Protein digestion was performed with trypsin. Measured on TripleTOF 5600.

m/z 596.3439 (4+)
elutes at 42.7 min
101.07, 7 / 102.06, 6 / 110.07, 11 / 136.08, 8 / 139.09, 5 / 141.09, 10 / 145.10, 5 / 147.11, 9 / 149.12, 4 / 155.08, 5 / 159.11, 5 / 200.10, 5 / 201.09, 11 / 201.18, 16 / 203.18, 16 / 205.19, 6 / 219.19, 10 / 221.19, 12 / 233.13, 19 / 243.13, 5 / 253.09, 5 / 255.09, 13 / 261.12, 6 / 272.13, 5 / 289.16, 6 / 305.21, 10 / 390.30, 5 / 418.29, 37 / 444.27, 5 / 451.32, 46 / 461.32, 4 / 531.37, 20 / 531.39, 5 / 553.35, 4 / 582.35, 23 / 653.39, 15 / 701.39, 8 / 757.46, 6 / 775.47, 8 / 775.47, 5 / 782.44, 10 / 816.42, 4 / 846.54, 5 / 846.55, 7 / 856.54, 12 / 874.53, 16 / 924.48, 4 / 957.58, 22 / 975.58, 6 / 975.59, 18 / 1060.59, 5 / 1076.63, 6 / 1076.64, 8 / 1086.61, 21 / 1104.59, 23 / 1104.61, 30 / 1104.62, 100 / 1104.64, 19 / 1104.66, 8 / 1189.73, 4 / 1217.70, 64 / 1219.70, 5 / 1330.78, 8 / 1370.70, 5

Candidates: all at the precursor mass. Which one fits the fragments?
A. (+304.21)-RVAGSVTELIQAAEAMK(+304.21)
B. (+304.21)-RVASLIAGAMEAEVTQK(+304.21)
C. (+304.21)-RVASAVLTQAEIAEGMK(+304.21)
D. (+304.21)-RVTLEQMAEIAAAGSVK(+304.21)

Candidate A. Ion types: b and y; matched: 11 for A, 2 for B, 3 for C and 2 for D.

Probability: 99%
Annotated peaks: int. QA (200.10), int. AE (201.09), int. EL (243.13), cleaved tag (305.21), y1 (451.32), b1 (461.32), y2 (582.35), y3 (653.39), b5-H2O (757.46), b5 (775.47), y4 (782.44), a6 (846.54), b6-H2O (856.54), b6 (874.53), b7-H2O (957.58), b7 (975.59), a8 (1076.63), b8-H2O (1086.61), b8 (1104.62), b9 (1217.70), b10 (1330.78)